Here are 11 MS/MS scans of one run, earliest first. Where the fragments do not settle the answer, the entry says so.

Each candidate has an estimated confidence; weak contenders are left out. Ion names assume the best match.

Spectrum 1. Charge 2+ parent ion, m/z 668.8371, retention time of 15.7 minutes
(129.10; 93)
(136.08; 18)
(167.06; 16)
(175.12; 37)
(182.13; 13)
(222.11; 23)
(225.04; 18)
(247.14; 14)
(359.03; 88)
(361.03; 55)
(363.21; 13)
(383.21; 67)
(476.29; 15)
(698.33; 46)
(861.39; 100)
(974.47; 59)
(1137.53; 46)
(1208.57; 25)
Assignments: {"175.12": "y1", "383.21": "y3", "698.33": "y6", "861.39": "y7", "974.47": "y8", "1137.53": "y9", "1208.57": "y10", "363.21": "b3", "476.29": "b4", "182.13": "b2-H2O", "136.08": "imm. Y"}
Peptide: KAYLYAEDAHR 99%
Explained intensity: 59%; Source protein: GTP pyrophosphokinase (relA, O54408); Observed mass: 1335.660 Da

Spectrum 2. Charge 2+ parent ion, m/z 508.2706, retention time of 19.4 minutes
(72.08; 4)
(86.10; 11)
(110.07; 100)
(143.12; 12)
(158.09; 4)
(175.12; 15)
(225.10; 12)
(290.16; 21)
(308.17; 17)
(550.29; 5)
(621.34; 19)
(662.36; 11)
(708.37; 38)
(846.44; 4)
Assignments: {"175.12": "y1", "621.34": "y5", "708.37": "y6", "308.17": "b3", "158.09": "y1-NH3", "290.16": "b3-H2O", "143.12": "a2", "225.10": "internal HS", "72.08": "imm. V", "86.10": "imm. L/I", "110.07": "imm. H"}
Peptide: GLHSAFT[+27.9949]VR 85%
Explained intensity: 92%; Observed mass: 1014.527 Da

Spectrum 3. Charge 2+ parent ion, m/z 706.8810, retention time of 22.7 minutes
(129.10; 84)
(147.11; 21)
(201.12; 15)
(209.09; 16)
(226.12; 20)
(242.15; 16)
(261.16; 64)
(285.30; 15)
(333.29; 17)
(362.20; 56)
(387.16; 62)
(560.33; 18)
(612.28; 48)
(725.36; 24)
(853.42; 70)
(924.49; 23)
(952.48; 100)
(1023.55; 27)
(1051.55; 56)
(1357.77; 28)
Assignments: {"147.11": "y1", "261.16": "y2", "362.20": "y3", "560.33": "y5", "387.16": "b3", "612.28": "b5", "725.36": "b6", "853.42": "b7", "952.48": "b8", "1051.55": "b9", "129.10": "y1-H2O", "924.49": "a8", "1023.55": "a9", "201.12": "internal VT", "226.12": "internal PQ", "242.15": "internal QL"}
Peptide: [+27.9949]-SRDPQLQVVTNK 75%; else S[+27.9949]RDPQLQVVTNK 10%
The doubt is over which residue is modified.
Observed mass: 1411.747 Da

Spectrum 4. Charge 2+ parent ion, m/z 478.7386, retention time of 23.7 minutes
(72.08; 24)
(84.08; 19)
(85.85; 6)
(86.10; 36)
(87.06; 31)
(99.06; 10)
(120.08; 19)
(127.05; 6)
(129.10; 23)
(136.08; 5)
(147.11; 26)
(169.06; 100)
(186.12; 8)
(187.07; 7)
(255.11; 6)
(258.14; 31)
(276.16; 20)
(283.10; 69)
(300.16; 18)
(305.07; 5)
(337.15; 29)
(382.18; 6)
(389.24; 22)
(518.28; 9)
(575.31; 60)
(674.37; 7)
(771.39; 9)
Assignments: {"147.11": "y1", "276.16": "y2", "389.24": "y3", "518.28": "y4", "575.31": "y5", "674.37": "y6", "169.06": "b2", "283.10": "b3", "382.18": "b4", "129.10": "y1-H2O", "258.14": "y2-H2O", "771.39": "y7-NH3", "255.11": "a3", "187.07": "internal GE", "300.16": "internal GEL", "72.08": "imm. V", "84.08": "imm. K-NH3", "86.10": "imm. L/I", "87.06": "imm. N"}
Peptide: AN[-17.0265]NVGELEK 55%; else ANN[-17.0265]VGELEK 15%
The doubt is over which residue is modified.
Observed mass: 955.463 Da

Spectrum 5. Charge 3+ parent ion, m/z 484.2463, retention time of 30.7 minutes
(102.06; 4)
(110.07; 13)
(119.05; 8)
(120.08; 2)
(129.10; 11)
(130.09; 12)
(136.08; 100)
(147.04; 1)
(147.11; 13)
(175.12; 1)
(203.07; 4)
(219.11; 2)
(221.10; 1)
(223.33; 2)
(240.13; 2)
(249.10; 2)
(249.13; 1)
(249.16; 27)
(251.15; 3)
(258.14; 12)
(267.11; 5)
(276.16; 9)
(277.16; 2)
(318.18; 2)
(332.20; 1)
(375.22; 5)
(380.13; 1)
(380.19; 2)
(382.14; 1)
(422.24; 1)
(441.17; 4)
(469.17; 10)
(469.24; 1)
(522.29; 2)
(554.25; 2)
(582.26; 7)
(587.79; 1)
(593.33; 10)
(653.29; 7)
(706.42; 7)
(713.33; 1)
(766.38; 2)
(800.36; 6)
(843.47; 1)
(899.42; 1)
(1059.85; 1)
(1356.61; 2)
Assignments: {"147.11": "y1", "276.16": "y2", "375.22": "y3", "522.29": "y4", "593.33": "y5", "706.42": "y6", "843.47": "y7", "422.24": "y7++", "587.79": "y10++", "277.16": "b2", "129.10": "y1-H2O", "130.09": "y1-NH3", "258.14": "y2-H2O", "249.16": "a2", "203.07": "internal SD", "219.11": "internal AF", "249.10": "internal EH-H2O", "267.11": "internal EH", "318.18": "internal AFV", "382.14": "internal DEH", "469.17": "internal SDEH", "102.06": "imm. E", "110.07": "imm. H", "120.08": "imm. F", "136.08": "imm. Y"}
Peptide: YLSDEHIAFVEK 99%
Explained intensity: 82%; Source protein: GTP pyrophosphokinase (relA, O54408); Observed mass: 1449.717 Da

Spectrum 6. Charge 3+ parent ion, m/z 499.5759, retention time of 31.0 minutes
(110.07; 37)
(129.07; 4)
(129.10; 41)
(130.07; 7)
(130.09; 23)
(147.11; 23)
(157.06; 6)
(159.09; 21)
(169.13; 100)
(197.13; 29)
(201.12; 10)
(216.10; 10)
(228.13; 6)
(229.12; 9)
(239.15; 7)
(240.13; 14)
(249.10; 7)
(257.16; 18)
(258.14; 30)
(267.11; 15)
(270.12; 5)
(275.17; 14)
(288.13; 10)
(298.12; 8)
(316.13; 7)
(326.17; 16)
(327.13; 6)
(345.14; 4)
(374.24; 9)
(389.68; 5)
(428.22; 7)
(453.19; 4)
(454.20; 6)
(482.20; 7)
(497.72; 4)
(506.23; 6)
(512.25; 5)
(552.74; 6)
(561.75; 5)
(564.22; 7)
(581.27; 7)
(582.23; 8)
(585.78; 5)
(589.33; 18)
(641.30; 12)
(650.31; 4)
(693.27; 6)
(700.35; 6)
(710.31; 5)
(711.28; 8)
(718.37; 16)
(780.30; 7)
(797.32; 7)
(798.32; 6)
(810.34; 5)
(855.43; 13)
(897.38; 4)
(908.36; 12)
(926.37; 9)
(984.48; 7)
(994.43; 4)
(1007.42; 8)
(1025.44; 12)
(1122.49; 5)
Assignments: {"147.11": "y1", "897.38": "y8", "1025.44": "y9", "229.12": "b2", "129.10": "y1-H2O", "130.09": "y1-NH3", "1007.42": "y9-H2O", "201.12": "a2"}
Peptide: DLEIQSQDGTFDK with an M+1 precursor 55%
Observed mass: 1495.706 Da (M+1 peak)

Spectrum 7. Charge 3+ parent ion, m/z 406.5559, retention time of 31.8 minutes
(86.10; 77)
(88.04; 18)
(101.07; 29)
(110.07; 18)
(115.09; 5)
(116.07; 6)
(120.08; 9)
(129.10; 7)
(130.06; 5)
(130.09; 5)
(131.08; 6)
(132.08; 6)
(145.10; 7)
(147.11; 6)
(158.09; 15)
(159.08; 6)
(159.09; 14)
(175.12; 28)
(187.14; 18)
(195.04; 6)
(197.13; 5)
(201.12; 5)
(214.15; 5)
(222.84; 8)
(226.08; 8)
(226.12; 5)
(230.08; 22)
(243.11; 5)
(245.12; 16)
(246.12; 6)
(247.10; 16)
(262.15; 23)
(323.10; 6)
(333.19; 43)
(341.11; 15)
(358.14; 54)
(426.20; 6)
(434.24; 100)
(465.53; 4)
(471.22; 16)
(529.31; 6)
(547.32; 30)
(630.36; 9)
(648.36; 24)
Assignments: {"175.12": "y1", "262.15": "y2", "333.19": "y3", "434.24": "y4", "547.32": "y5", "230.08": "b2", "358.14": "b3", "471.22": "b4", "158.09": "y1-NH3", "245.12": "y2-NH3", "529.31": "y5-H2O", "630.36": "y6-H2O", "341.11": "b3-NH3", "88.04": "a1", "131.08": "internal AS-CO", "159.08": "internal AS", "201.12": "internal VT", "243.11": "internal NQ", "86.10": "imm. L/I", "101.07": "imm. Q"}
Peptide: N[+0.9840]NQLVTLTASR 55%; else NN[+0.9840]QLVTLTASR 45%
The doubt is over which residue is modified.
Observed mass: 1216.646 Da

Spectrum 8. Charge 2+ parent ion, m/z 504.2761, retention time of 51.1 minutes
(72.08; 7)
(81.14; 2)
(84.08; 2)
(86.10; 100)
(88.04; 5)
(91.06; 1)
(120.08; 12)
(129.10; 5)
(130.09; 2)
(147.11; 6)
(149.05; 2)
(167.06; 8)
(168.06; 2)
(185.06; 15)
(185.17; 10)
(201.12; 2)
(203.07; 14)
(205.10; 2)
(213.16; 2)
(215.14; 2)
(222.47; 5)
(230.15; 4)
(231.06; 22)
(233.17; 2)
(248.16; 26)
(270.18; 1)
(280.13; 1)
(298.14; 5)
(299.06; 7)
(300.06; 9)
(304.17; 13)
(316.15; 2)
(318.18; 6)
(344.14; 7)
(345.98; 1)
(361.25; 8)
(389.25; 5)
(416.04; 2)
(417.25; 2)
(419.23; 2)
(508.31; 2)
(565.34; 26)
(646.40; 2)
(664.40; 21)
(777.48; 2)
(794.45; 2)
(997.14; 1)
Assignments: {"147.11": "y1", "248.16": "y2", "361.25": "y3", "508.31": "y4", "565.34": "y5", "664.40": "y6", "777.48": "y7", "389.25": "y7++", "231.06": "b2", "344.14": "b3", "129.10": "y1-H2O", "130.09": "y1-NH3", "230.15": "y2-H2O", "88.04": "a1", "203.07": "a2", "316.15": "a3", "185.17": "internal IV-CO", "205.10": "internal GF", "213.16": "internal IV", "215.14": "internal IT", "270.18": "internal IVG", "304.17": "internal VGF", "318.18": "internal GFI", "417.25": "internal IVGF", "419.23": "internal GFIT", "72.08": "imm. V", "84.08": "imm. K-NH3", "86.10": "imm. L/I", "120.08": "imm. F"}
Peptide: DDIVGFITK 99%
Explained intensity: 82%; Source protein: GTP pyrophosphokinase (relA, O54408); Observed mass: 1006.538 Da

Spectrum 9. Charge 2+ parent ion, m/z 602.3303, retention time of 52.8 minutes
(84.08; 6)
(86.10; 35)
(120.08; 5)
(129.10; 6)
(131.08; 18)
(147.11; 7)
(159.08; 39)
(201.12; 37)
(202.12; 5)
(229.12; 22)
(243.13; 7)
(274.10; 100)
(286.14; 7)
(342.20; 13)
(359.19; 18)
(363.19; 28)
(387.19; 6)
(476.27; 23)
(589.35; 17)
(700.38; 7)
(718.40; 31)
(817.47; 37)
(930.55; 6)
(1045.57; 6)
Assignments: {"147.11": "y1", "363.19": "y3", "476.27": "y4", "589.35": "y5", "718.40": "y6", "817.47": "y7", "930.55": "y8", "1045.57": "y9", "159.08": "b2", "274.10": "b3", "387.19": "b4", "129.10": "y1-H2O", "700.38": "y6-H2O", "131.08": "a2", "359.19": "a4", "201.12": "internal DI-CO", "229.12": "internal DI", "243.13": "internal EI", "286.14": "internal GDI", "342.20": "internal IVE", "84.08": "imm. K-NH3", "86.10": "imm. L/I"}
Peptide: TGDIVEILTS[+27.9949]K 50%; else TGDIVEILT[+27.9949]SK 40%
The doubt is over which residue is modified.
Source protein: GTP pyrophosphokinase (relA, O54408); Observed mass: 1202.646 Da

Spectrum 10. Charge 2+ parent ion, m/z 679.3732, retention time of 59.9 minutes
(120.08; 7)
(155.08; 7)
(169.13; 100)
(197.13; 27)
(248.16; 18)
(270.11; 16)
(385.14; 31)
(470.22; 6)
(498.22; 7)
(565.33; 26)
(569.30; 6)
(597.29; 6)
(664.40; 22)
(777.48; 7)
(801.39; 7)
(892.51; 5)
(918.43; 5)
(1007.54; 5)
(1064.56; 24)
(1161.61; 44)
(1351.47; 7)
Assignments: {"248.16": "y2", "565.33": "y5", "664.40": "y6", "777.48": "y7", "892.51": "y8", "1007.54": "y9", "1064.56": "y10", "1161.61": "y11", "197.13": "b2", "169.13": "a2", "155.08": "internal PG", "270.11": "internal PGD", "385.14": "internal PGDD", "498.22": "internal PGDDI", "597.29": "internal PGDDIV", "120.08": "imm. F"}
Peptide: PVPGDDIVGFITK 99%
Explained intensity: 92%; Source protein: GTP pyrophosphokinase (relA, O54408); Observed mass: 1356.732 Da

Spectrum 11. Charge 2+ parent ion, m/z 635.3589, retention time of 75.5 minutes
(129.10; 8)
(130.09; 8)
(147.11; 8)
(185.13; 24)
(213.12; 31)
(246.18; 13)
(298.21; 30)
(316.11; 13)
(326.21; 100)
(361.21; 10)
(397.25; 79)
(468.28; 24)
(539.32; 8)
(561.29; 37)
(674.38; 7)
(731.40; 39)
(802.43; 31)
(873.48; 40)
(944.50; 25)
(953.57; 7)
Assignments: {"147.11": "y1", "246.18": "y2", "361.21": "y3", "561.29": "y5", "674.38": "y6", "731.40": "y7", "802.43": "y8", "873.48": "y9", "944.50": "y10", "213.12": "b2", "326.21": "b3", "397.25": "b4", "468.28": "b5", "539.32": "b6", "129.10": "y1-H2O", "130.09": "y1-NH3", "185.13": "a2", "298.21": "a3", "316.11": "internal AED"}
Peptide: [+27.9949]-AILAAAGIAEDVK 90%
Explained intensity: 99%; Observed mass: 1268.703 Da

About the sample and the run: Digestion of the proteins employed trypsin. Fragmentation type: HCD.